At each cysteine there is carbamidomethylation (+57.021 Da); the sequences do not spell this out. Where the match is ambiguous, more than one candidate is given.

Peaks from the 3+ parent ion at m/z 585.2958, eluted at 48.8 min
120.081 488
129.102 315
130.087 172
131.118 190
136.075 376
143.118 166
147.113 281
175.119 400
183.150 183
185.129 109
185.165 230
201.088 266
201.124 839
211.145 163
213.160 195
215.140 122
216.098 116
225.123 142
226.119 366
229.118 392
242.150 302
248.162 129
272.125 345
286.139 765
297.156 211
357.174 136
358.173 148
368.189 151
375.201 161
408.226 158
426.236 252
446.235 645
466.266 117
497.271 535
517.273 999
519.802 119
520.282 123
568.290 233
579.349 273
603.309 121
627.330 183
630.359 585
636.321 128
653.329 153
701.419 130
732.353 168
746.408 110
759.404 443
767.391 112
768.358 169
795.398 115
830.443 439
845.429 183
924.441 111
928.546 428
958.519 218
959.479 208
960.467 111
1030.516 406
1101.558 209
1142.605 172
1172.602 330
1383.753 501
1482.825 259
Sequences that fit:
1. DLGAPQAAAEAELAAAQ[+0.9840]R: 98%
Formula: C73H120N22O28
Calculated monoisotopic mass: 1752.8642 Da
Precursor error: +0.8 ppm
Backbone bonds with an ion: 14 of 17
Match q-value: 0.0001
Protein: Laminin subunit alpha-5 (LAMA5, O15230)
Species: Homo sapiens
Order taken from the database: D1-L2, P5-Q6, A16-Q17
Identified fragments:
mz,ion
517.273,y5
201.124,a2
286.139,b3
446.235,y4
630.359,y6
759.404,y7
830.443,y8
1030.516,y10
175.119,y1
229.118,b2
226.119,internal PQ
272.125,internal AAE
1172.602,y12
242.150,internal LGA
201.088,internal AE
297.156,internal APQ
1101.558,y11
959.479,y9
375.201,y3
653.329,b7
358.173,y3-NH3
357.174,b4
795.398,b9
924.441,b10
185.129,internal LA

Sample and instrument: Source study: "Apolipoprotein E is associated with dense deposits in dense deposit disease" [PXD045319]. Sample source (organism): Homo sapiens. Conditions of this sample: material: laser-microdissected glomeruli (FFPE kidney biopsy). Digestion protease: trypsin.